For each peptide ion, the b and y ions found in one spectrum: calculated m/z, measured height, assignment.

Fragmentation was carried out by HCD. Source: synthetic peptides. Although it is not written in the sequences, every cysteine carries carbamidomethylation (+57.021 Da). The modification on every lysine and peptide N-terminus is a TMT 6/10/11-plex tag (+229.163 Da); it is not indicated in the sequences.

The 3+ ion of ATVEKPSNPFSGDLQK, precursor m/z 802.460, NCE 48
301.207 74 b_1
376.276 73 y_1
402.255 100 b_2
494.316 33 b_5++
501.323 47 b_3
504.334 39 y_2
542.842 3 b_6++
586.358 11 b_7++
617.418 49 y_3
630.366 82 b_4
643.379 30 b_8++
691.906 5 b_9++
732.445 7 y_4
789.467 14 y_5
876.499 19 y_6
987.624 8 b_5
1023.567 7 y_7
1120.620 15 y_8
1285.752 4 b_8
1418.748 4 y_11

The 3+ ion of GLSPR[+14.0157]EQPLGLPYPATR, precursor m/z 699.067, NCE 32
175.119 46 y_1
222.632 2 y_4++
287.192 2 b_1
352.690 10 y_6++
377.742 17 b_5++
400.276 7 b_2
442.264 18 b_6++
444.257 18 y_4
487.308 17 b_3
506.293 28 b_7++
542.811 7 y_10++
607.320 4 y_5
611.361 10 b_9++
639.872 20 b_10++
696.414 100 b_11++
704.373 64 y_6
744.940 13 b_12++
804.946 8 y_14++
817.457 5 y_7
826.472 62 b_13++
848.462 8 y_15++
874.478 21 y_8
905.005 2 y_16++
910.517 26 b_15++
961.041 26 b_16++
987.562 5 y_9
1084.615 16 y_10
1212.674 4 y_11
1341.716 4 y_12
1391.821 5 b_11

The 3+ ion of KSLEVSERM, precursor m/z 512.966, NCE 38
150.058 12 y_1
294.218 18 b_1++
306.159 30 y_2
337.734 23 b_2++
394.276 22 b_3++
435.202 3 y_3
458.797 100 b_4++
508.331 43 b_5++
522.234 9 y_4
551.847 44 b_6++
587.428 2 b_1
616.369 37 b_7++
621.302 19 y_5
750.345 10 y_6
863.429 4 y_7
916.587 2 b_4
950.461 10 y_8

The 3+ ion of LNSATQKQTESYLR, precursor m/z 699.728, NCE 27
288.203 12 y_2
343.254 85 b_1
451.266 12 y_3
538.298 91 y_4
544.329 18 b_3
601.369 100 b_7++
615.366 24 b_4
627.356 27 y_8++
665.398 55 b_8++
691.385 18 y_9++
715.922 24 b_9++
716.414 27 b_5
768.389 12 y_6
777.428 9 y_11++
780.443 91 b_10++
820.944 18 y_12++
823.959 36 b_11++
844.473 6 b_6
877.965 58 y_13++
905.491 55 b_12++
962.033 73 b_13++

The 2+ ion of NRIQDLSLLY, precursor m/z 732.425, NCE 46
182.081 7 y_1
295.165 3 y_2
344.213 6 b_1
428.746 100 b_5++
485.288 10 b_6++
500.314 7 b_2
528.804 13 b_7++
613.398 4 b_3
741.457 4 b_4
856.484 29 b_5
969.568 4 b_6
1056.600 6 b_7

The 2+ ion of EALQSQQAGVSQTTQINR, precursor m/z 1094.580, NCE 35
175.119 28 y_1
289.162 14 y_2
359.213 81 b_1
402.246 35 y_3
430.250 100 b_2
530.305 11 y_4
543.334 78 b_3
631.352 15 y_5
671.393 74 b_4
732.400 14 y_6
758.425 29 b_5
860.458 10 y_7
886.483 30 b_6
947.490 32 y_8
1014.542 34 b_7
1046.559 7 y_9
1103.580 34 y_10
1142.600 20 b_9
1174.617 34 y_11
1241.669 19 b_10
1302.676 22 y_12
1328.701 5 b_11
1430.735 15 y_13
1456.759 4 b_12
1517.767 36 y_14
1557.807 2 b_13
1645.825 19 y_15
1658.855 2 b_14
1758.909 12 y_16
1786.913 2 b_15
1829.946 13 y_17

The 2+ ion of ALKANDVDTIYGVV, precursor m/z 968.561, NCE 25
217.155 3 y_2
301.207 2 b_1
414.291 1 b_2
437.239 7 y_4
550.324 1 y_5
585.866 5 b_7++
643.379 37 b_8++
651.371 1 y_6
693.903 34 b_9++
750.445 78 b_10++
771.549 2 b_3
831.977 66 b_11++
842.586 2 b_4
860.488 87 b_12++
910.022 100 b_13++
956.629 2 b_5
1071.656 5 b_6
1170.725 1 b_7
1285.752 3 b_8
1386.799 2 b_9
1499.883 4 b_10

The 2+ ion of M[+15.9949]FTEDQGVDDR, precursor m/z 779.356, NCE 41
175.119 73 y_1
290.146 100 y_2
377.206 5 b_1
405.173 5 y_3
504.241 2 y_4
524.274 2 b_2
561.263 4 y_5
625.322 1 b_3
689.321 34 y_6
754.364 1 b_4
804.348 9 y_7
869.391 2 b_5
933.391 15 y_8
1034.438 5 y_9
1181.507 6 y_10

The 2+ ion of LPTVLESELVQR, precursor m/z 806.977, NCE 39
175.119 24 y_1
303.178 6 y_2
343.254 100 b_1
402.246 5 y_3
440.307 3 b_2
515.330 20 y_4
541.355 7 b_3
640.423 16 b_4
644.373 3 y_5
731.405 22 y_6
753.507 8 b_5
860.447 9 y_7
882.550 8 b_6
969.582 4 b_7
973.531 14 y_8
1072.600 7 y_9
1098.624 10 b_8
1173.647 8 y_10
1211.708 5 b_9
1270.700 94 y_11
1310.777 2 b_10

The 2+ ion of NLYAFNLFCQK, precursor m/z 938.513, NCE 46
344.213 100 b_1
376.276 15 y_1
457.297 53 b_2
504.334 7 y_2
620.361 39 b_3
664.365 7 y_3
691.398 26 b_4
811.433 4 y_4
838.466 8 b_5
952.509 10 b_6

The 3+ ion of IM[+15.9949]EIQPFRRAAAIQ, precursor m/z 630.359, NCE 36
147.076 100 y_1
260.160 23 y_2
343.254 25 b_1
393.241 3 y_7++
473.272 4 y_5
490.290 9 b_2
515.301 15 y_9++
579.331 5 y_10++
619.332 32 b_3
629.373 8 y_6
635.873 45 y_11++
700.394 9 y_12++
732.416 8 b_4
860.475 6 b_5

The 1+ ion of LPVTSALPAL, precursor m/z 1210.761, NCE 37
203.139 1 y_2
300.192 11 y_3
343.254 100 b_1
413.276 2 y_4
440.307 13 b_2
539.375 19 b_3
640.423 20 b_4
727.455 44 b_5
798.492 45 b_6
911.576 13 b_7